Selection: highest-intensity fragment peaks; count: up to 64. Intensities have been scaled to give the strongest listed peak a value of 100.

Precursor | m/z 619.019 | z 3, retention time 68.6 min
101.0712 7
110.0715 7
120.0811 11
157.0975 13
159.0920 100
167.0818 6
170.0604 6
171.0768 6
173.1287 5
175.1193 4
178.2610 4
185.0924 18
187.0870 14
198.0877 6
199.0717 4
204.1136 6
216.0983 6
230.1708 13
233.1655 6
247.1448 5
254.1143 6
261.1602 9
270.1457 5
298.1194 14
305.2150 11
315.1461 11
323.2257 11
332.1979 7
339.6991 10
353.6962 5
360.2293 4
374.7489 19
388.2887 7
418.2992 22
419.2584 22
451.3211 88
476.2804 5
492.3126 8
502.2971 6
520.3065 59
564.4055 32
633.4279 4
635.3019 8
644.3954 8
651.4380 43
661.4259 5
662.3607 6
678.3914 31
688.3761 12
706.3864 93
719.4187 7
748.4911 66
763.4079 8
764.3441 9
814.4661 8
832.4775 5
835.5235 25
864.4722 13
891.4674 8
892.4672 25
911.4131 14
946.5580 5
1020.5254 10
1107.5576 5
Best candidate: [TMTpro]-NTWWQSPSIK[TMTpro] (prob. 99%)
Mods: a TMTpro tag on the N-terminus and a TMTpro tag on K10; Chemical formula: C74[13C]14H133N17[15N]4O22; Calculated monoisotopic mass: 1854.0285 Da; Explained intensity: 73%; Bond coverage: 9 of 9; Taxon: Mus musculus; Neutral mass: 1854.035 Da; Stretches of unproven order: none
Peak assignments: 159.0920 immonium W; 706.3864 b3; 451.3211 y1; 748.4911 y4; 520.3065 b2; 651.4380 y3; 564.4055 y2; 678.3914 a3; 835.5235 y5; 892.4672 b4; 419.2584 b1; 374.7489 y4²⁺; 185.0924 int. SP; 157.0975 int. SP-CO; 864.4722 a4; 688.3761 b3-H2O; 305.2150 tag ion; 315.1461 int. WQ; 1020.5254 b5; 492.3126 a2; 101.0712 immonium Q; 502.2971 b2-H2O; 167.0818 int. SP-H2O; 216.0983 int. QS; 198.0877 int. QS-H2O; 946.5580 y6-NH3; 1107.5576 b6; 633.4279 y3-H2O

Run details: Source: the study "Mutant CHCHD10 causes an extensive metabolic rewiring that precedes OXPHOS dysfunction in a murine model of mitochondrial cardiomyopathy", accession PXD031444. The sample material stems from Mus musculus. Sample details: material: heart. Digestion: trypsin. Which instrument and fragmentation? Orbitrap Fusion Lumos and HCD.